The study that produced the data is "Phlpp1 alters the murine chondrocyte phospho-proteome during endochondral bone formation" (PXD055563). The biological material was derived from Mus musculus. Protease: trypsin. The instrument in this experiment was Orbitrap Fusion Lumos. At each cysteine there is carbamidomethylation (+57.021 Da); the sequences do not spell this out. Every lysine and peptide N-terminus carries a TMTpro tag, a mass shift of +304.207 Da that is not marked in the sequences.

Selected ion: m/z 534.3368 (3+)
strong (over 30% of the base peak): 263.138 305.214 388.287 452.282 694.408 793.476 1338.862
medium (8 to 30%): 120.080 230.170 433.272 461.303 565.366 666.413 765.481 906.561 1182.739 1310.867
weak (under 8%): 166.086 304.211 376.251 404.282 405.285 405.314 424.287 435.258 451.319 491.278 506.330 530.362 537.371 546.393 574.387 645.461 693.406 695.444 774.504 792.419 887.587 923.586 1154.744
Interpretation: FLEVIKPF (99%)
Modified residues: only the fixed ones
Molecular formula: C67[13C]14H127N11[15N]4O17
Theoretical neutral mass: 1599.9885 Da
Share of listed intensity explained: 75%
Bond coverage: 7 of 7
Neutral mass: 1599.989 Da
Identified fragments:
- y2, 263.14
- b3, 694.41
- b4, 793.48
- cleaved tag, 305.21
- b6, 1338.86
- b1, 452.28
- b2, 565.37
- a6, 1310.87
- b5, 906.56
- Imm-F, 120.08
- a4, 765.48
- a3, 666.41
- a1, 424.29
- int(IK), 546.39
- int(KP), 530.36
- y3, 695.44
- int(VIK), 645.46
- a2, 537.37
- int(EVIK), 774.50
- y1, 166.09